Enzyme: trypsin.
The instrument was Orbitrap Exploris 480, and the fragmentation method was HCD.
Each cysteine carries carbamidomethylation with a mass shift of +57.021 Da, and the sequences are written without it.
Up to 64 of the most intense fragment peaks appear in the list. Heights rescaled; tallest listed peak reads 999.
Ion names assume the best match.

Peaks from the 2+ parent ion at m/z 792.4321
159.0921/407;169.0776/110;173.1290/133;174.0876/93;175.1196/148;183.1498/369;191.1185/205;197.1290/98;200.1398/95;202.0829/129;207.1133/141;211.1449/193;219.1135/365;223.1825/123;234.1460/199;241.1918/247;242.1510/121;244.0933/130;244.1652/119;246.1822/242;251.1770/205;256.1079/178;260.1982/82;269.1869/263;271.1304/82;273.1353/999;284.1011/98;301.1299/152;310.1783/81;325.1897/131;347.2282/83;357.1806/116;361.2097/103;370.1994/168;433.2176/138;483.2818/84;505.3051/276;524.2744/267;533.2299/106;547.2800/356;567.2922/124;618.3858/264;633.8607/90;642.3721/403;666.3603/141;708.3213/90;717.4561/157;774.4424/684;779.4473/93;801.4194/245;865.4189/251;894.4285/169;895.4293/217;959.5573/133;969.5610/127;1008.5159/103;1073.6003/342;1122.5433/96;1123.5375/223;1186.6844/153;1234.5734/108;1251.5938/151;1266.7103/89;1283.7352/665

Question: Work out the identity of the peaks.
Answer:
y2	234.1460
y3	347.2282
y5	505.3051
y6	618.3858
y7	717.4561
y9	959.5573
y10	1073.6003
y11	1186.6844
y12	1283.7352
y12++	642.3721
b2	301.1299
y12-NH3	1266.7103
y12-NH3++	633.8607
b2-NH3	284.1011
a2	273.1353
int PLN	325.1897
int PLNNQ	567.2922
int PLNNQV	666.3603
immonium W	159.0921

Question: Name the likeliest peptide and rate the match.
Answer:
- NWPLNNQVIGTLSK | 99%

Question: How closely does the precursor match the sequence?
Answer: By calculation the m/z is 792.4306, which means an error of +1.8 ppm.

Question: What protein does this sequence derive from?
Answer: Uncharacterized protein (A0A8R2M0H6), residues 149 to 162.

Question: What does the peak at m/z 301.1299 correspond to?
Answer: At m/z 301.1299 the ion is b2, which denotes the first 2 residues (NW), charge 1+.

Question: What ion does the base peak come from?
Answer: The ion observed at m/z 273.1353 is a2. It represents the first 2 residues (NW), charge 1+, minus CO.